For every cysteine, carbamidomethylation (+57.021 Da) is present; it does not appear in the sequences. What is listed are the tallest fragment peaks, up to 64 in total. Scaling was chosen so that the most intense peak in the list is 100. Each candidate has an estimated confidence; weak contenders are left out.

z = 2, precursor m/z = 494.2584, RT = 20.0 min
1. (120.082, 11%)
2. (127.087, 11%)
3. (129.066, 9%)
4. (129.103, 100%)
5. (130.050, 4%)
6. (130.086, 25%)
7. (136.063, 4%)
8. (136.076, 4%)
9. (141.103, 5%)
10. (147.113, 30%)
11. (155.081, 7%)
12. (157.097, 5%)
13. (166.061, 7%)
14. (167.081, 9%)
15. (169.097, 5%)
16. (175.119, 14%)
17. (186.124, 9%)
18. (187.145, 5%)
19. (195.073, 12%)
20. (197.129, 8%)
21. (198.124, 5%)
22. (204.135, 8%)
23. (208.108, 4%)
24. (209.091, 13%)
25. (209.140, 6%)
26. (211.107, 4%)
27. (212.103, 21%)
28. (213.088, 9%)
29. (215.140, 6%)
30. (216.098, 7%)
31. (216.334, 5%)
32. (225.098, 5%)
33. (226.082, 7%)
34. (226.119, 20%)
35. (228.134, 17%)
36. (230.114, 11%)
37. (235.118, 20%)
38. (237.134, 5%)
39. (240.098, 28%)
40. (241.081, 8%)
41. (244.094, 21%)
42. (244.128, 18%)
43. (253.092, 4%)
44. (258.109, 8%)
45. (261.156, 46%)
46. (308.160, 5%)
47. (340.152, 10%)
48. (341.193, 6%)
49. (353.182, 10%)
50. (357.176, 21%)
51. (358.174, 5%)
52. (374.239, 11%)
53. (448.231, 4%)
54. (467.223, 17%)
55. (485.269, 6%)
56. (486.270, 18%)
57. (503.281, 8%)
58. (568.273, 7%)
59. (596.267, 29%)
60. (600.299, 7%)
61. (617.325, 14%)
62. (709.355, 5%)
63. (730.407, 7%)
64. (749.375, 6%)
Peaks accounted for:
* 147.113 = y1+ +K
* 261.156 = y2+ +N
* 374.239 = y3+ +I
* 503.281 = y4+ +E
* 617.325 = y5+ +N
* 730.407 = y6+ +I
* 258.109 = b2+ +QE
* 129.103 = y1-H2O+
* 130.086 = y1-NH3+
* 244.128 = y2-NH3+
* 485.269 = y4-H2O+
* 600.299 = y5-NH3+
* 240.098 = b2-H2O+
* 241.081 = b2-NH3+
* 353.182 = b3-H2O+
* 467.223 = b4-H2O+
* 596.267 = b5-H2O+
* 709.355 = b6-H2O+
* 230.114 = a2+
* 357.176 = int EIN
First choice: QEINEINK (prob. 99%)
Modified residues: none; Precursor error: -1.0 ppm; Explained intensity: 52%; Cleavages seen: 6 of 7; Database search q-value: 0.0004; Species: Proteus mirabilis; Observed mass: 986.502 Da

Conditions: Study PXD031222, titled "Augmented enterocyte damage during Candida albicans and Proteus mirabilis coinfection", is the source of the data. The study's record names Candida albicans and Proteus mirabilis HI4320. Recorded for this sample: strain: HI4320; medium: KBM cell culture medium; treatment: none (unconditioned medium); time: 5 h. Proteolysis: trypsin. Note that the instrument was Q Exactive HF.